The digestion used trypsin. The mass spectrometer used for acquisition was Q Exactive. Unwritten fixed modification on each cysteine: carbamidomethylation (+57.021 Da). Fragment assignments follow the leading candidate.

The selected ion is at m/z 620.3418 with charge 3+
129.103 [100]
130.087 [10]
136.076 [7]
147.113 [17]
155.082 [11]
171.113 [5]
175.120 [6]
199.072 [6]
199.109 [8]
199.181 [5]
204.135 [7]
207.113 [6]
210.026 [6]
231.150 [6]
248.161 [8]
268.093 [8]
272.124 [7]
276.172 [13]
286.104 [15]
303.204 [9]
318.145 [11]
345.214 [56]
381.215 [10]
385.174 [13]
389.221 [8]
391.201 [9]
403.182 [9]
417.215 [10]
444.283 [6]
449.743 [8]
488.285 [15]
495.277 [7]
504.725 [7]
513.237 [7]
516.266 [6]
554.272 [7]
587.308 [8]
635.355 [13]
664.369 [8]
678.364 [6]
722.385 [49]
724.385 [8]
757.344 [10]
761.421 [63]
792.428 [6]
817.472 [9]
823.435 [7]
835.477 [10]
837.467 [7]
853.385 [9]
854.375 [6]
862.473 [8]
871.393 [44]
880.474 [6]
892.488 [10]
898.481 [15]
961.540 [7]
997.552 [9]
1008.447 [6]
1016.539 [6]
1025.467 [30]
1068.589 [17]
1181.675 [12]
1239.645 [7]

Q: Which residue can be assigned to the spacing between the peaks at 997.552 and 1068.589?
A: A gap of 71.037 fits alanine (A), residue mass 71.037.

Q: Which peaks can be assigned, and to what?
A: 129.103 y1-H2O | 130.087 y1-NH3 | 136.076 imm Y | 147.113 y1 | 248.161 y2 | 276.172 b2 | 318.145 internal PGY | 345.214 y3 | 381.215 y7(2+) | 391.201 b3 | 403.182 internal DTSV | 417.215 internal PGYV | 444.283 y4 | 449.743 y8(2+) | 664.369 y6 | 761.421 y7 | 792.428 y15(2+) | 862.473 b8 | 880.474 y8-H2O | 898.481 y8 | 961.540 b9 | 997.552 y9 | 1068.589 y10 | 1181.675 y11

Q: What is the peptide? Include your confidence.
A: FKDTSVIAVHPGYVPTK - very high